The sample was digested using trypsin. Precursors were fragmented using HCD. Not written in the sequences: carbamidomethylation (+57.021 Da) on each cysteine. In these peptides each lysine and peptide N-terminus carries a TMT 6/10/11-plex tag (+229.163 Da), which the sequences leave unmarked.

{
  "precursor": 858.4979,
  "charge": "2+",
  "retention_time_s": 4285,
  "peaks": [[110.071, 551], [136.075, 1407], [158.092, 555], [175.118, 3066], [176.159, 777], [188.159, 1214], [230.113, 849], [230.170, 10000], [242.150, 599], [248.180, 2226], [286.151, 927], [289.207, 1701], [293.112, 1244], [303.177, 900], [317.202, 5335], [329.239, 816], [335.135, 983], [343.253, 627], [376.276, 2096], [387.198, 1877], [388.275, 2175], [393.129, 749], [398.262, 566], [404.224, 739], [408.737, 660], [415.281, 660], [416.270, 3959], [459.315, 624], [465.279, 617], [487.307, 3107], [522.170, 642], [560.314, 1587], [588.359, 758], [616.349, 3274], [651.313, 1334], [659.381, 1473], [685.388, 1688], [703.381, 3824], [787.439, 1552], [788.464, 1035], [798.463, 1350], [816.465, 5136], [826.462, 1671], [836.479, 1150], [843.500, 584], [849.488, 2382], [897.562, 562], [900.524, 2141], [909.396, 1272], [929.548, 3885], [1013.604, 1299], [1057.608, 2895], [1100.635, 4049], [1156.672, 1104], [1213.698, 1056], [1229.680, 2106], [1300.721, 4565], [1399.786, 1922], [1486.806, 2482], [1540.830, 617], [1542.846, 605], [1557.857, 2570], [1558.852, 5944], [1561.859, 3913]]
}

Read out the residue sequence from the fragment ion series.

Precursor neutral mass is 1714.981 Da (m/z 858.4979, charge state 2+).

The y series is read from the C-terminus and starts from water plus a proton (19.018):
y1 175.118: +156.100 = R
y2 303.177: +128.059 = Q
y3 404.224: +101.047 = T
y 560.314: +156.090 = a gap, perhaps R, or G + V
y 659.381: +99.067 = V
y 787.439: +128.058 = Q
y 900.524: +113.085 = L/I
y 1013.604: +113.080 = L/I
y 1100.635: +87.031 = S
y 1229.680: +129.045 = E
y 1300.721: +71.041 = A
y 1399.786: +99.065 = V
Spacing between the final y ion and MH+: 316.20 = S with the terminal +229.16

Series: b; read from: N-terminus; start: a proton (1.007):
b1 317.202: +316.195 = S with the terminal +229.16
b2 416.270: +99.068 = V
b3 487.307: +71.037 = A
b4 616.349: +129.042 = E
b5 703.381: +87.032 = S
b6 816.465: +113.084 = L/I
b7 929.548: +113.083 = L/I
b8 1057.608: +128.060 = Q
b9 1156.672: +99.064 = V
b10 1213.698: +57.026 = G

Across the two ladders, b 1213.698 to the complement of y 404.224: 99.07 = V

Record: peptide SVAESLLQVGVTQR, matched; mass 1714.978 Da, calculated. These steps cannot tell L from I.

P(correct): 99%
Peak identities:
  158.09 y1-17
  175.12 y1
  230.11 internal TQ
  230.17 cleaved tag
  242.15 internal LQ
  286.15 y2-17
  289.21 a1
  303.18 y2
  317.20 b1
  387.20 y3-17
  388.28 a2
  398.26 b2-18
  404.22 y3
  416.27 b2
  459.32 a3
  487.31 b3
  560.31 y5
  616.35 b4
  659.38 y6
  703.38 b5
  787.44 y7
  788.46 a6
  816.47 b6
  849.49 parent-18^2
  900.52 y8
  929.55 b7
  1013.60 y9
  1057.61 b8
  1100.64 y10
  1156.67 b9
  1213.70 b10
  1229.68 y11
  1300.72 y12
  1399.79 y13